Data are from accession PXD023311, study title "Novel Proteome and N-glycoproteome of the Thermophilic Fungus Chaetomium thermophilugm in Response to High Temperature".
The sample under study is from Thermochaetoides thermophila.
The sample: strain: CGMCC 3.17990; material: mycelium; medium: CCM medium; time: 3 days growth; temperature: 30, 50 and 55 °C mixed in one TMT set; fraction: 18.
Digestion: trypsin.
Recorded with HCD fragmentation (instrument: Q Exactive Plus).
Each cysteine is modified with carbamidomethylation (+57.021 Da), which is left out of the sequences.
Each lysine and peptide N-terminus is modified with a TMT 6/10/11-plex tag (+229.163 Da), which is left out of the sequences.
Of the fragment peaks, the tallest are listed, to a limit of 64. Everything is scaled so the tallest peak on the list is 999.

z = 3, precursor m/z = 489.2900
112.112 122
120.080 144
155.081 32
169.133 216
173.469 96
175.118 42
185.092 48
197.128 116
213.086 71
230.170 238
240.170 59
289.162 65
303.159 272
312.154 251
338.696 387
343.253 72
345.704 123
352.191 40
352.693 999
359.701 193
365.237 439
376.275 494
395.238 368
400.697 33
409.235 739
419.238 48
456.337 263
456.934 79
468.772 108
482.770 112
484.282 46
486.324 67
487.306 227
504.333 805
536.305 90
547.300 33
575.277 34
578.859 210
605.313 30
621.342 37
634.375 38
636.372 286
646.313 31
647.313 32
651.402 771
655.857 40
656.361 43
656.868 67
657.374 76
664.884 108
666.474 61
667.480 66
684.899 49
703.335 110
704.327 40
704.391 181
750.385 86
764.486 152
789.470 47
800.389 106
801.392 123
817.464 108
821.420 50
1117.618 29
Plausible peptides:
1. IIPIPGASSPER - 90%
Mods: only the fixed ones; Calculated mass: 1464.8503 Da; Share of listed intensity explained: 9%; Bonds covered: 7 of 11; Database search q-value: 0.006; Species: Chaetomium thermophilum; Residues the ladder does not order: P3-I4, S8-E11
Ion assignments: 175.118 (y1), 230.170 (tag ion), 343.253 (b1), 400.697 (y8(2+)), 456.337 (b2), 575.277 (y5), 646.313 (y6), 666.474 (b4), 703.335 (y7), 800.389 (y8)